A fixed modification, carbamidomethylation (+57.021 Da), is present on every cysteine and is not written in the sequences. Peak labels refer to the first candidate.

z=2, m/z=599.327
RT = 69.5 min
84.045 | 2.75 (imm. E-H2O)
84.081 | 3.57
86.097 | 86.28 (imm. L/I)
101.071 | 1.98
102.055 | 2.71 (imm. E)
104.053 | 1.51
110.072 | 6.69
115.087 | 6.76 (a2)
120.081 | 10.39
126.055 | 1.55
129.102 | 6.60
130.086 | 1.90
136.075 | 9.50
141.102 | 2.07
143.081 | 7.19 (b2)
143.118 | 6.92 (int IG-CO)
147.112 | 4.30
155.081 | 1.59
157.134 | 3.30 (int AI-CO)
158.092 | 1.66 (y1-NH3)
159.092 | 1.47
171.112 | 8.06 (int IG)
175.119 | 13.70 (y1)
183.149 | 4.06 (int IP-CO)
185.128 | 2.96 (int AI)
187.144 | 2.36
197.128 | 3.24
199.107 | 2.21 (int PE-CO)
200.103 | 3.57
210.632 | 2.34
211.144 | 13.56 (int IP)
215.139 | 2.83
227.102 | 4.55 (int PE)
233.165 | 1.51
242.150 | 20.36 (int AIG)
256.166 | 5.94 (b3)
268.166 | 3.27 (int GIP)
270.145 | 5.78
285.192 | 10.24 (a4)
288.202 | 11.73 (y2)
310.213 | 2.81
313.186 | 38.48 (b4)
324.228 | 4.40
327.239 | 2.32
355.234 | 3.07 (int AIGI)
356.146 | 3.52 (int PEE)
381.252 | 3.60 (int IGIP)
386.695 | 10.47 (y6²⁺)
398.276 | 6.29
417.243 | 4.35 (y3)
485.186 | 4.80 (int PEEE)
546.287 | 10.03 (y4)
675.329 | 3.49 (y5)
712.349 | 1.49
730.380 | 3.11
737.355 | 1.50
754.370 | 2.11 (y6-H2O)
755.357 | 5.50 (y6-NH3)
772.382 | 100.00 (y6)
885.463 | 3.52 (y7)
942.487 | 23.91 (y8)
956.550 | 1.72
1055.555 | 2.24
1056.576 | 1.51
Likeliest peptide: AAIGIPEEELR
Reliability: 99%
Could also be: n/a
PTMs: none
Monoisotopic mass: 1196.6401 Da
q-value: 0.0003
Observed mass: 1196.639 Da

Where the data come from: Experimental condition: organism: human gut metagenome; material: feces. Cleaved with trypsin. Recorded on Q Exactive HF.